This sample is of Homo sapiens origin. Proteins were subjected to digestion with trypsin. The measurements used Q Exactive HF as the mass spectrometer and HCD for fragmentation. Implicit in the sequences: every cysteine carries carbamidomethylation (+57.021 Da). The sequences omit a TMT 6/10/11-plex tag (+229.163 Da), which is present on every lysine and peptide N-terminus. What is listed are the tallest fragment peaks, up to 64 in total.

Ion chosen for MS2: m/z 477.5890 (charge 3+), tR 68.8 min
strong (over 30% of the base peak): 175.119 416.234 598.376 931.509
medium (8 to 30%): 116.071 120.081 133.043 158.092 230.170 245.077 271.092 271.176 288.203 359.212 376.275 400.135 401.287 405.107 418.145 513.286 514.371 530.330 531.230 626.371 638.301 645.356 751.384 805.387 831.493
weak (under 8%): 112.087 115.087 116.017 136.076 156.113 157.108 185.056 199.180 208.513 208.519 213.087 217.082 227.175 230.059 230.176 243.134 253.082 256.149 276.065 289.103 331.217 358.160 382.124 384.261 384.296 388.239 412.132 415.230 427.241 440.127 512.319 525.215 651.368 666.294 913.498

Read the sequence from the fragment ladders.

The uncharged mass of the precursor at m/z 477.5890 (3+) is 1429.745 Da.

y-ion ladder, read starting at the C-terminus, from H2O plus a proton (19.018):
y1 175.119: +156.101 = R
y2 288.203: +113.084 = L/I
y3 401.287: +113.084 = L/I
y4 530.330: +129.043 = E
y5 645.356: +115.026 = D
y6 805.387: +160.031 = C(+57.02)
Last y -> MH+ (whole peptide): 625.37 = a gap of unknown composition

b ions read from the N-terminal end; the starting point is a proton (1.007):
b1 359.212: +358.205 = E with the terminal +229.16
b2 416.234: +57.022 = G
b3 513.286: +97.052 = P
b4 626.371: +113.085 = L/I

Peptide match EGPLCDELIR; calc. mass 1429.744 Da. Telling L from I takes more than these masses.

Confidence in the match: 99%
Ion assignments:
416.234  b(2)
175.119  y(1)
598.376  a(4)
133.043  immonium C(cam)
230.170  intact tag
530.330  y(4)
645.356  y(5)
401.287  y(3)
626.371  b(4)
359.212  b(1)
158.092  y(1)-NH3
288.203  y(2)
271.176  y(2)-NH3
405.107  CDE internal
513.286  b(3)
805.387  y(6)
245.077  DE internal
331.217  a(1)
112.087  immonium R-NH3
199.180  LI-CO internal
512.319  y(4)-H2O
388.239  a(2)
384.261  y(3)-NH3
227.175  LI internal
276.065  CD internal
358.160  DEL internal
243.134  EL internal
217.082  DE-CO internal
157.108  y(1)-H2O